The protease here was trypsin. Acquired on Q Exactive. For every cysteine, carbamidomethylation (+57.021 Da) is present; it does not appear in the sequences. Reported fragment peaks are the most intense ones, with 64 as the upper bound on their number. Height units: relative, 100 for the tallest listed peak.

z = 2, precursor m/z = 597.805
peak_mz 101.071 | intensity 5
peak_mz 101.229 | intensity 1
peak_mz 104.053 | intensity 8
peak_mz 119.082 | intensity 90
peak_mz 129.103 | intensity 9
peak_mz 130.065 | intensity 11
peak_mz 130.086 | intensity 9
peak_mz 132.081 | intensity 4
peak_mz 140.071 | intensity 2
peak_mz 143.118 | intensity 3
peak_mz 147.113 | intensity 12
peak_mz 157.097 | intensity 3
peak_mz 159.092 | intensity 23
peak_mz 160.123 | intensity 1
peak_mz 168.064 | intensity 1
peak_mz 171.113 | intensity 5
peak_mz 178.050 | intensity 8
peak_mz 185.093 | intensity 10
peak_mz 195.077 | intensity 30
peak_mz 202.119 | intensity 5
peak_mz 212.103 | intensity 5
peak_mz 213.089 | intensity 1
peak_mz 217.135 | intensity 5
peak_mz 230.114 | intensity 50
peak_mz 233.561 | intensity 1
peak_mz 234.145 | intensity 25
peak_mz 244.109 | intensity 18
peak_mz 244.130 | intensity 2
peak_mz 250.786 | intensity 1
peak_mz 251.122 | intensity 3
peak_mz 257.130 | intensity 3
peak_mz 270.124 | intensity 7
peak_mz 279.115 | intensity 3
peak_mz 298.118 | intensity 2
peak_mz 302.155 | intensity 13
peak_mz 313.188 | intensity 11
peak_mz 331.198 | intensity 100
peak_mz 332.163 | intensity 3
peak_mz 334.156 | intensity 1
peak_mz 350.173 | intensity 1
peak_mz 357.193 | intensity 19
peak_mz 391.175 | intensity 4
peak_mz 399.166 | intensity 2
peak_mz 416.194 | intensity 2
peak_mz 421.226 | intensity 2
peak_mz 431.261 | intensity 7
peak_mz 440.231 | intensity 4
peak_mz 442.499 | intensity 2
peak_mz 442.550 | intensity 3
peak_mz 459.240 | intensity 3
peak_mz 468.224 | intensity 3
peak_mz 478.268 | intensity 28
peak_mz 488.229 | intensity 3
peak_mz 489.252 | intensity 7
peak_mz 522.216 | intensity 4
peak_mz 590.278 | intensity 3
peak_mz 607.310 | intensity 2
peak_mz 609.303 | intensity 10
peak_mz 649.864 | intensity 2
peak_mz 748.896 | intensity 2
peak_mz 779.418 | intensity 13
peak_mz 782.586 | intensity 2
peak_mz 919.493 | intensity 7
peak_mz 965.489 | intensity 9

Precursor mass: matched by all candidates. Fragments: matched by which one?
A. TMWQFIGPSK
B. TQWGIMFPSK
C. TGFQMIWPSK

The answer is B. b and y ions matched: 3 for A, 9 for B and 3 for C.

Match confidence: 99%
Fragment matches: y1 147.113, y2 234.145, y3 331.198, y4 478.268, y5 609.303, y7 779.418, y8 965.489, b2 230.114, b3 416.194, y1-H2O 129.103, y1-NH3 130.086, y3-H2O 313.188, b2-H2O 212.103, b2-NH3 213.089, b3-NH3 399.166, a2 202.119, int(GI-CO) 143.118, int(PS-CO) 157.097, int(GI) 171.113, int(PS) 185.093, int(WG) 244.109, int(MF-CO) 251.122, int(MF) 279.115, int(GIM) 302.155, int(FPS) 332.163, int(WGI) 357.193, int(WGIM) 488.229, int(IMFP) 489.252, imm Q 101.071, imm M 104.053, imm W 159.092